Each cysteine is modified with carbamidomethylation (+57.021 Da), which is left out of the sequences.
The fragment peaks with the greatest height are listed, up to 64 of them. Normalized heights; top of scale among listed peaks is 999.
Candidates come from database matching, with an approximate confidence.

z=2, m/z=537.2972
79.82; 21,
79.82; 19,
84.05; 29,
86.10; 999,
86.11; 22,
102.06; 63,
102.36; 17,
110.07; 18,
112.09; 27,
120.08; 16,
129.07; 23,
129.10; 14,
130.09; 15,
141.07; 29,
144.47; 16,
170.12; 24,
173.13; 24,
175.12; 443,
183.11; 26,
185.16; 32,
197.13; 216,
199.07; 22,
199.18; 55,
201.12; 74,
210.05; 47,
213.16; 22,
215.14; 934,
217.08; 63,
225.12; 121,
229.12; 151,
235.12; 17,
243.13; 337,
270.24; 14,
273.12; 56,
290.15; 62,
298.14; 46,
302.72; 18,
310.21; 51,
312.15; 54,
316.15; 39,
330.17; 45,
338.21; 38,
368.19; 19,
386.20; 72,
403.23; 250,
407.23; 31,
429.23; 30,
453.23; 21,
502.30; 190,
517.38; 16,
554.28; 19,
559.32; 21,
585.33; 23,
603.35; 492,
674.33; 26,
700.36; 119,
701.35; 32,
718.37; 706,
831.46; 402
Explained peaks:
ion	m/z
y1	175.12
y2	290.15
y3	403.23
y4	502.30
y5	603.35
y6	718.37
y7	831.46
b2	243.13
y2-NH3	273.12
y3-NH3	386.20
y6-H2O	700.36
y6-NH3	701.35
y7-H2O^2+	407.23
b2-H2O	225.12
b3-H2O	338.21
b4-H2O	453.23
b5-H2O	554.28
a1	102.06
a2	215.14
int(TV-CO)	173.13
int(TV-H2O)	183.11
int(VL-CO)	185.16
int(DT-H2O)	199.07
int(TV)	201.12
int(VL)	213.16
int(DT)	217.08
int(ID)	229.12
int(DTV-H2O)	298.14
int(IDT-H2O)	312.15
int(DTV)	316.15
int(IDT)	330.17
int(IDTV)	429.23
E-H2O immonium	84.05
L/I immonium	86.10
R-NH3 immonium	112.09
Interpretation: ELIDTVLDR (99%)
Theoretical neutral mass: 1072.5764 Da | Observed mass: 1072.580 Da | Order not fixed by the main ion series: E1-L2

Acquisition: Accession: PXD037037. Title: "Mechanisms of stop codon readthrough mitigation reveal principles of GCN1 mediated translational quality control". Species in the dataset: Caenorhabditis elegans and Homo sapiens. Proteolytic enzyme: trypsin. Instrument: Q Exactive HF (fragmentation by HCD).